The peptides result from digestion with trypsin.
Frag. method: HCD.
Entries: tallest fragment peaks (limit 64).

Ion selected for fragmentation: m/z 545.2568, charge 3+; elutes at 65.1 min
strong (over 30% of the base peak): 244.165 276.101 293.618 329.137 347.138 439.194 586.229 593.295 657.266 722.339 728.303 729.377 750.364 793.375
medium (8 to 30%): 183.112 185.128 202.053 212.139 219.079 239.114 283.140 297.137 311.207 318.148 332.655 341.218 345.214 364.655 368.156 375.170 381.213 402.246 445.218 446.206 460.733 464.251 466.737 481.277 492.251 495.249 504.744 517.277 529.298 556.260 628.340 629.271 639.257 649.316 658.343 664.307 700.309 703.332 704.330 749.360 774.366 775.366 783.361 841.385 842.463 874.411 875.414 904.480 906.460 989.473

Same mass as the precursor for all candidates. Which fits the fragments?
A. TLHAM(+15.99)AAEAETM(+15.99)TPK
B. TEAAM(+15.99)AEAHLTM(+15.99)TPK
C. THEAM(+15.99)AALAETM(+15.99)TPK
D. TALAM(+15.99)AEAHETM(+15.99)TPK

C.

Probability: 0.99
Annotated peaks: 185.128 internal-AL, 219.079 internal-AM(+15.99), 239.114 b2, 244.165 y2, 293.618 b5++, 329.137 b6++, 345.214 y3, 364.655 b7++, 368.156 b3, 439.194 b4, 445.218 y8-NH3++, 492.251 y4, 529.298 y5-CH4SO, 586.229 b5, 593.295 y5, 629.271 a6, 639.257 b6-H2O, 657.266 b6, 658.343 y6-CH4SO, 664.307 b7-CH4SO, 700.309 a7, 704.330 y6-H2O, 722.339 y6, 728.303 b7, 729.377 y7-CH4SO, 775.366 y7-H2O, 793.375 y7, 841.385 b8, 842.463 y8-CH4SO, 906.460 y8